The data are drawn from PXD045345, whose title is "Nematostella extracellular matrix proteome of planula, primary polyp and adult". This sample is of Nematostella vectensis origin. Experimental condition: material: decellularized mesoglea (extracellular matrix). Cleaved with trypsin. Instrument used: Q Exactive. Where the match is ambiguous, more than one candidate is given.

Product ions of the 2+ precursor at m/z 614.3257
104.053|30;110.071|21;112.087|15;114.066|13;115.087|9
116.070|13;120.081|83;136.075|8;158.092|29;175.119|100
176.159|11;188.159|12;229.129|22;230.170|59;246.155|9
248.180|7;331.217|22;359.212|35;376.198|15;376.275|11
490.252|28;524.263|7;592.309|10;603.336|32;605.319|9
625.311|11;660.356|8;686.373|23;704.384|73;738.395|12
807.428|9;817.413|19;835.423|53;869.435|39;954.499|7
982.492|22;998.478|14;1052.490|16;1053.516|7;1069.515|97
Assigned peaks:
m/z 175.119: y1 +R
m/z 246.155: y2 +A
m/z 524.263: y4 +MF
m/z 625.311: y5 +T
m/z 738.395: y6 +L
m/z 869.435: y7 +M
m/z 359.212: b1 +(tmt)-E
m/z 490.252: b2 +M
m/z 603.336: b3 +L
m/z 704.384: b4 +T
m/z 835.423: b5 +M
m/z 982.492: b6 +F
m/z 158.092: y1-NH3
m/z 229.129: y2-NH3
m/z 376.198: y3-NH3
m/z 686.373: b4-H2O
m/z 817.413: b5-H2O
m/z 331.217: a1
m/z 807.428: a5
m/z 954.499: a6
m/z 605.319: precursor-H2O²⁺
m/z 104.053: imm(M)
m/z 112.087: imm(R-NH3)
m/z 120.081: imm(F)
m/z 230.170: tag ion
Proposed sequence: (tmt)-EMLTMFAR (very high)
Chemical formula: C51[13C]4H91N12[15N]O14S2
Explained intensity: 75%
Bonds covered: 7 of 7
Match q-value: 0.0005
From protein: ABC transporter domain-containing protein (NEMVEDRAFT_v1g82333, A7RI12)
Protein positions: 1504-1511
Taxon: Nematostella vectensis
Order not shown by the fragments: none